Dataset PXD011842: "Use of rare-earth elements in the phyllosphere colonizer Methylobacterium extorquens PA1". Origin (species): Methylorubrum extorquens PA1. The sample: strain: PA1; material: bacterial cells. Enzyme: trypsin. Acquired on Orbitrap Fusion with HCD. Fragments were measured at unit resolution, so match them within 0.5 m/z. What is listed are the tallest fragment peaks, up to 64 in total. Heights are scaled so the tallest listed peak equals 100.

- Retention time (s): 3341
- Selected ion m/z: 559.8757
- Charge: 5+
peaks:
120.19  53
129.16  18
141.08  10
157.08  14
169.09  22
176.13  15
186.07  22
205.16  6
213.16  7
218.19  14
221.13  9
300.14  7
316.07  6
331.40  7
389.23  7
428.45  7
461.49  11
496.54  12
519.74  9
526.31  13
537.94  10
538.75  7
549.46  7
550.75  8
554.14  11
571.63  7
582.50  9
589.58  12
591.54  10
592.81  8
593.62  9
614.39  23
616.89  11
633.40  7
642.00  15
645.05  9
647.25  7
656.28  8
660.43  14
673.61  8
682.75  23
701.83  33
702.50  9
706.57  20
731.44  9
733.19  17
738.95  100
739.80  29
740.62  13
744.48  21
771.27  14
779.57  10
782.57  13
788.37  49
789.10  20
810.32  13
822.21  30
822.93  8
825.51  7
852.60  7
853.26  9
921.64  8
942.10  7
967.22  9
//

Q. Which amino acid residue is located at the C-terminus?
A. Lysine, written K.

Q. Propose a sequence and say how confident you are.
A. ANFTMQFDHYEEVPRGEADKVIAK
Match confidence: 99%

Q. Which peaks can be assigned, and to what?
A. 120.19 imm. F; 129.16 y(1)-H2O; 169.09 b(2)-NH3; 186.07 b(2); 218.19 y(2); 316.07 b(3)-NH3; 331.40 y(3); 642.00 y(12)++ or b(16)+++; 673.61 y(6); 701.83 y(18)+++; 706.57 y(13)++; 744.48 y(7); 771.27 y(14)++; 788.37 y(20)+++; 852.60 y(15)++

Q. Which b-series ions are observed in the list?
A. b2.

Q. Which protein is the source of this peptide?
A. Elongation factor G (fusA, A9W4P8), residues 666 to 689.